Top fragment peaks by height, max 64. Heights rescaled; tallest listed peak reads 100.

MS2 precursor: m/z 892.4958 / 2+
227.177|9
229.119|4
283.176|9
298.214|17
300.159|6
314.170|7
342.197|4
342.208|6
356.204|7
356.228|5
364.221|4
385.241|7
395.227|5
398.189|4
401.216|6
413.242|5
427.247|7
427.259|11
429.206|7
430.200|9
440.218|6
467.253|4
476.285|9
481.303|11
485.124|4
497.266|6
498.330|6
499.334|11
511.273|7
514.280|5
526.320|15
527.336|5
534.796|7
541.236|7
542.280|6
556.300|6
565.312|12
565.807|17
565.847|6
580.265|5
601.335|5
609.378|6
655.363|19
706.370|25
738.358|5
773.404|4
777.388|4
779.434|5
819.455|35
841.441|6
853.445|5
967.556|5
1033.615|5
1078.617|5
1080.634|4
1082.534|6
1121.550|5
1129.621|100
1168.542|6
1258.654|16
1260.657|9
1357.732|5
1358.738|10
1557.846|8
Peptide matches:
1. LIAEVEPNVITESLTR, near certain
Monoisotopic mass: 1782.9727 Da
Error: +2.4 ppm
Intensity explained: 51%
Backbone bonds with an ion: 8 of 15
From protein: Dynein regulatory complex subunit 3 (DRC3, A8IVX2)
Position in protein: 7-22
Observed mass: 1782.977 Da
Peaks accounted for: {"227.177": "b2", "229.119": "int. EV", "298.214": "b3", "314.170": "int. IAE", "413.242": "int. IAEV", "427.259": "b4", "476.285": "y4", "498.330": "a5", "526.320": "b5", "556.300": "y10-H2O++", "565.312": "y10++", "655.363": "b6", "706.370": "y6", "819.455": "y7", "1078.617": "b10", "1129.621": "y10", "1258.654": "y11", "1357.732": "y12"}

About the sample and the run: Organism of origin: Chlamydomonas reinhardtii. The sample: material: purified mitochondria; extract: immunoprecipitation eluate. The peptides come from proteins digested with trypsin. MS/MS acquired on Q Exactive.